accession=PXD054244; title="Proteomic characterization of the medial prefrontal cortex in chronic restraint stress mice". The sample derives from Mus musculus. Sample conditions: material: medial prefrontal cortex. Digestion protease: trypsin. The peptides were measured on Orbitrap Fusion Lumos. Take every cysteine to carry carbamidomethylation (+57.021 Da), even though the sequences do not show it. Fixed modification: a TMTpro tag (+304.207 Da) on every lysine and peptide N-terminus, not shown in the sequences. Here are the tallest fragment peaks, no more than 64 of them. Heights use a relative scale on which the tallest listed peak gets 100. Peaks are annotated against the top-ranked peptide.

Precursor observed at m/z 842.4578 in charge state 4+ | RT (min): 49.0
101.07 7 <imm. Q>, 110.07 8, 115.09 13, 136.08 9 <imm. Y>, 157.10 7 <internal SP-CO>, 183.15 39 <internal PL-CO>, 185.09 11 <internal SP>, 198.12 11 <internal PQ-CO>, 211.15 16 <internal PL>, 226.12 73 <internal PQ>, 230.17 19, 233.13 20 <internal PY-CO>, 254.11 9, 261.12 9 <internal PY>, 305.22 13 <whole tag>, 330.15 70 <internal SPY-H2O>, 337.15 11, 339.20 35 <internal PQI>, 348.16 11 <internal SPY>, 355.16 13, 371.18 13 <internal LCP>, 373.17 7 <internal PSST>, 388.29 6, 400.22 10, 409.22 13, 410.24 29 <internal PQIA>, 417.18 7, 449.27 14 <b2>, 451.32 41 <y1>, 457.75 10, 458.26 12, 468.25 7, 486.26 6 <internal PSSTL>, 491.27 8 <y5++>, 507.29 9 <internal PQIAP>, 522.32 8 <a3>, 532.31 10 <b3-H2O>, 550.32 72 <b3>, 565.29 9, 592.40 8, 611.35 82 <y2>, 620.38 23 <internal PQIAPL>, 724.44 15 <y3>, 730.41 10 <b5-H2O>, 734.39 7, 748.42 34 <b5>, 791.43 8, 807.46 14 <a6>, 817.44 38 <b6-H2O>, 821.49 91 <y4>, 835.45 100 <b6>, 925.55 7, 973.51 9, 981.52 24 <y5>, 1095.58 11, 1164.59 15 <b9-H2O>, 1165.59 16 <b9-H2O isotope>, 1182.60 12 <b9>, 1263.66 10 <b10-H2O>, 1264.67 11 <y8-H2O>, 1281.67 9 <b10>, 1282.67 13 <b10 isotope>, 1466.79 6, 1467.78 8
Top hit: GSTPTSPYSVPQIAPLPSSTLCPICK, high
Formula: C137[13C]14H246N32[15N]4O45S2 | Monoisotopic mass: 3365.7860 Da | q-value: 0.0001 | Taxon: Mus musculus